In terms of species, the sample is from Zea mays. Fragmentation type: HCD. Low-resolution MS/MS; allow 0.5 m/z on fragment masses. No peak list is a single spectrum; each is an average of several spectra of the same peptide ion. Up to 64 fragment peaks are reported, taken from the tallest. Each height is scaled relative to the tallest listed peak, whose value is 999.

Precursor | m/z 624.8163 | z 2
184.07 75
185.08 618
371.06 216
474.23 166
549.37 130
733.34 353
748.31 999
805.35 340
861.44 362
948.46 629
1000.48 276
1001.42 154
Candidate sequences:
* SPIM[Oxidation]TATDVAAR, 60%
Ion assignments: 185.08 (b2)